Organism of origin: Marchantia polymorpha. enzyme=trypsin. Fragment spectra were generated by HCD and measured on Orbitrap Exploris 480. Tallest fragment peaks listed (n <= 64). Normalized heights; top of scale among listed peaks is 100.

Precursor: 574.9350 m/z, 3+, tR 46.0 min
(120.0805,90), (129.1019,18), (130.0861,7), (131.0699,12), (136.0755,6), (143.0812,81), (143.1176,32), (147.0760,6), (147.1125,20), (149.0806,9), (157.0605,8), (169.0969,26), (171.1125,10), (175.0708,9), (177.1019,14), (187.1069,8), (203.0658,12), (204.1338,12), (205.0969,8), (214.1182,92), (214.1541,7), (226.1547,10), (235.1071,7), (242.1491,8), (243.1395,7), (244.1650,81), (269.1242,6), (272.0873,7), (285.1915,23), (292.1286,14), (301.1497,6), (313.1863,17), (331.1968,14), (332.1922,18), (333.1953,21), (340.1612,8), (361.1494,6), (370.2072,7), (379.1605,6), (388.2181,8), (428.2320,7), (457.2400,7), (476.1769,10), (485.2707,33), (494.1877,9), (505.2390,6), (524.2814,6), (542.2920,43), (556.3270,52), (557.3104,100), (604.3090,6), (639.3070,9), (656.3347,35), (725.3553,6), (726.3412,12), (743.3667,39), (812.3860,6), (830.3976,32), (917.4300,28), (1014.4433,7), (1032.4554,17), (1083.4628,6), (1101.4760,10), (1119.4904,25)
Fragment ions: 147.1125 is y1 +K; 244.1650 is y2 +P; 331.1968 is y3 +S; 388.2181 is y4 +G; 485.2707 is y5 +P; 243.1395 is y5++; 542.2920 is y6 +G; 656.3347 is y7 +N; 743.3667 is y8 +S; 830.3976 is y9 +S; 917.4300 is y10 +S; 1032.4554 is y11 +D; 1119.4904 is y12 +S; 143.0812 is b2 +AA; 214.1182 is b3 +A; 313.1863 is b4 +V; 457.2400 is b6 +SG; 604.3090 is b7 +F; 129.1019 is y1-H2O; 130.0861 is y1-NH3; 226.1547 is y2-H2O; 370.2072 is y4-H2O; 524.2814 is y6-H2O; 639.3070 is y7-NH3; 725.3553 is y8-H2O; 726.3412 is y8-NH3; 812.3860 is y9-H2O; 1014.4433 is y11-H2O; 1101.4760 is y12-H2O; 285.1915 is a4; 143.1176 is AV-CO internal; 147.0760 is SS-CO internal; 157.0605 is SS-H2O internal; 169.0969 is VS-H2O internal; 171.1125 is AV internal; 175.0708 is SS internal; 177.1019 is GF-CO internal; 187.1069 is VS internal; 203.0658 is SD internal; 205.0969 is GF internal; 235.1071 is FS internal; 242.1491 is AAV internal; 269.1242 is NGP internal; 292.1286 is SGF internal; 379.1605 is SGFS internal; 120.0805 is F immonium
Match: AAAVSGFSDSSSNGPGSPK
Match confidence: 99%
Could also be: nothing close
Chemical formula: C71H111N21O29; Mass error: -1.4 ppm; Explained intensity: 76%